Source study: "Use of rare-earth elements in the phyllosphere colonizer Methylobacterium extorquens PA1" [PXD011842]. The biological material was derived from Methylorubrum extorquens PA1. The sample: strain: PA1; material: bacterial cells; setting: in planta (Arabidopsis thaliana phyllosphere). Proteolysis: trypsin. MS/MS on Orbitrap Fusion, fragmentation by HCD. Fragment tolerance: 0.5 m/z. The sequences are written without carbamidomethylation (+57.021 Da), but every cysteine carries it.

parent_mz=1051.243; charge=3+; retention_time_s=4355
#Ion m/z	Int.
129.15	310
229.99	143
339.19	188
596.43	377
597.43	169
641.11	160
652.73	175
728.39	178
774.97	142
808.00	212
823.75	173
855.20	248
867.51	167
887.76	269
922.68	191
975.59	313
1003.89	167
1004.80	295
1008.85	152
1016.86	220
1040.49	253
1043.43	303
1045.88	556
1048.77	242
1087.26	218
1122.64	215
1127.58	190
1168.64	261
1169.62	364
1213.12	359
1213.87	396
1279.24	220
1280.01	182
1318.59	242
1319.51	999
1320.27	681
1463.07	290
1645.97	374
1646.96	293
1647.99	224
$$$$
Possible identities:
* AASGTKPN[Deamidated]ALQQPLKPSPELAAIVGDNPLPR	80%
* AASGTKPNALQ[Deamidated]QPLKPSPELAAIVGDNPLPR	5%
These differ only in where the modification sits.
Source protein: DM2 domain-containing protein (BK022_22630, A0A1S1P1F2); Residues: 25-55
Fragment assignments under the best match: 596.43 is y5, 867.51 is y8, 1122.64 is y11, 774.97 is y15^2+, 1645.97 is y16, 823.75 is y16^2+, 887.76 is y17^2+, 1213.12 is y23^2+, 1318.59 is y25^2+, 1003.89 is y29^3+, 728.39 is b8, 1040.49 is b11, 1168.64 is b12, 597.43 is y5 13C, 1646.96 is y16 13C